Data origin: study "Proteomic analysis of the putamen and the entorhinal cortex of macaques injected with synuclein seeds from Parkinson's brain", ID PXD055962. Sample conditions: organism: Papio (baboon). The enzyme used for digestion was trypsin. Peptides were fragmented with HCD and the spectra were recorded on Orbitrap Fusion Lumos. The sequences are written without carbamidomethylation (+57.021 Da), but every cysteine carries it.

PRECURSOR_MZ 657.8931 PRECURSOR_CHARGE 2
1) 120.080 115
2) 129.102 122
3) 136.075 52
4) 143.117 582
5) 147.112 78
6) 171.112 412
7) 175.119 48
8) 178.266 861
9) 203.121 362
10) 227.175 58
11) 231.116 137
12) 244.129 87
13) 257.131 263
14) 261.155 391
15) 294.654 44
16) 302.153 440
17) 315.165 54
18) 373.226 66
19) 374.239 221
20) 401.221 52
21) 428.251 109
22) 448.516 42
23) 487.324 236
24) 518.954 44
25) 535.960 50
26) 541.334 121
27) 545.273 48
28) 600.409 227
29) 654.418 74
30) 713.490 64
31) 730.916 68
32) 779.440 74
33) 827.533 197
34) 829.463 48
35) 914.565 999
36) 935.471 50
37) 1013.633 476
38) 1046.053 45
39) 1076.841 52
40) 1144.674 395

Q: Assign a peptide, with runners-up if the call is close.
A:
  AVMVSNILLINK [high, 99%]

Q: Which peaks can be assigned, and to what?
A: 129.102 is y1-H2O | 143.117 is a2 | 147.112 is y1 | 171.112 is b2 | 203.121 is int. VM-CO | 227.175 is int. IL | 231.116 is int. VM | 244.129 is y2-NH3 | 261.155 is y2 | 302.153 is b3 | 315.165 is int. SNI | 373.226 is a4 | 374.239 is y3 | 401.221 is b4 | 428.251 is int. SNIL | 487.324 is y4 | 600.409 is y5 | 713.490 is y6 | 827.533 is y7 | 914.565 is y8 | 1013.633 is y9 | 1144.674 is y10